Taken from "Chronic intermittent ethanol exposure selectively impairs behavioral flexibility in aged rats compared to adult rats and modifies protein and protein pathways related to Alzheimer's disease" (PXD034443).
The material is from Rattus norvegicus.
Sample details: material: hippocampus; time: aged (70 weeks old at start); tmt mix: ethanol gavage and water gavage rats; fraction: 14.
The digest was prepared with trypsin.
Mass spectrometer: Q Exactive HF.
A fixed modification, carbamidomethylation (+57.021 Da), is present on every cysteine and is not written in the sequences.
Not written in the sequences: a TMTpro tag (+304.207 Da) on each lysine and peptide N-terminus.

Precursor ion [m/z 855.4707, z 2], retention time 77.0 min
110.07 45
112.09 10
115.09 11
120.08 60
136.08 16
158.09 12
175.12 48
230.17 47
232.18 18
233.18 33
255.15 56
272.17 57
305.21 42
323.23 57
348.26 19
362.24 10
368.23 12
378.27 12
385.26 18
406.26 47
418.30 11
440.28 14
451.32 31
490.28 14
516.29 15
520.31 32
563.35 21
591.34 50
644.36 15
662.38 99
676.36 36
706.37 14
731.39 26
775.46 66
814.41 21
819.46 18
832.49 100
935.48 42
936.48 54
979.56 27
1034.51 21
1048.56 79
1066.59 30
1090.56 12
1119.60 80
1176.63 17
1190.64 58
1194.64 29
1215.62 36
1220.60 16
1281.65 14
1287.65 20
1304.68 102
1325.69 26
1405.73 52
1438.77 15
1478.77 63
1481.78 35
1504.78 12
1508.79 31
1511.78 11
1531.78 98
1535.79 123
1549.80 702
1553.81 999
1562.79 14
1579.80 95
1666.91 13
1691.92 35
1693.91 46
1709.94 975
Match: TNAALGFSQMLPR (0.99)
Formula: C69[13C]7H125N19[15N]2O21S | Explained intensity: 44% | Bonds covered: 12 of 12 | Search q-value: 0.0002 | Precursor neutral mass: 1708.927 Da
Assignments: 1709.94 [prec+], 1304.68 [y12+], 832.49 [b6+], 662.38 [b4+], 1119.60 [y10+], 1048.56 [y9+], 775.46 [b5+], 120.08 [immonium F], 1190.64 [y11+], 272.17 [y2+], 255.15 [y2-NH3+], 591.34 [b3+], 175.12 [y1+], 406.26 [b1+], 305.21 [whole tag], 935.48 [y8+], 520.31 [b2+], 1066.59 [b8+], 1194.64 [b9+], 979.56 [b7+], 731.39 [y6+], 1325.69 [b10+], 563.35 [a3+], 1287.65 [y12-NH3+], 385.26 [y3+], 1176.63 [b9-H2O+], 516.29 [y4+], 1438.77 [b11+], 644.36 [y5+], 158.09 [y1-NH3+], 378.27 [a1+], 368.23 [y3-NH3+], 112.09 [immonium R-NH3]